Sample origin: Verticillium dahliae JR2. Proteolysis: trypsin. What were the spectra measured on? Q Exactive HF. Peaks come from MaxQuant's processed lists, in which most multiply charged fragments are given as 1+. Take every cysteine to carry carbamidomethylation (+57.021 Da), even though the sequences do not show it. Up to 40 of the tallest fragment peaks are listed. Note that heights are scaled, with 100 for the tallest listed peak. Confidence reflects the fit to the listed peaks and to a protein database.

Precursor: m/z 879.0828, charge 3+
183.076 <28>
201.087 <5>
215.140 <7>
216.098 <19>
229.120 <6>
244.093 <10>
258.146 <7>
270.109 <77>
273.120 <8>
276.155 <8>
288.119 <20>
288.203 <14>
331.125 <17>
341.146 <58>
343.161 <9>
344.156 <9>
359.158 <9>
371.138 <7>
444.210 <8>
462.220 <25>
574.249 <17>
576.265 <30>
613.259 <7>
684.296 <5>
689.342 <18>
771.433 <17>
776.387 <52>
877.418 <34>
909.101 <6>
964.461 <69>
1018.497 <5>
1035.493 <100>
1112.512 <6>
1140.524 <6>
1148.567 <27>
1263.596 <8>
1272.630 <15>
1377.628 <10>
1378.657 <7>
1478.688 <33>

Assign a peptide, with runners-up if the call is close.
(ac)-SASANTGAVDQLTNDLASTSLNGEEK, 0.99

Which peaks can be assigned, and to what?
183.076 → b2-H2O
201.087 → b2
215.140 → internal-LT
216.098 → internal-NT
229.120 → internal-DL
244.093 → internal-DQ
258.146 → y2-H2O
270.109 → b3-H2O
273.120 → internal-SAN
276.155 → y2
288.119 → b3
331.125 → internal-TND
341.146 → b4-H2O
343.161 → internal-VDQ
344.156 → internal-ASAN
359.158 → b4
444.210 → y4-H2O
462.220 → y4
574.249 → b6
576.265 → y5
613.259 → b7-H2O
684.296 → b8-H2O
689.342 → y6
776.387 → y7
877.418 → y8
964.461 → y9
1035.493 → y10
1140.524 → b12-NH3
1148.567 → y11
1263.596 → y12
1377.628 → y13
1478.688 → y14

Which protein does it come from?
Polyadenylate-binding protein (VDGE_01629, A0A444RXF7), residues 36 to 61 (other genes whose proteins hold it: 1).

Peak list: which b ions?
b2, b3, b4 and b6.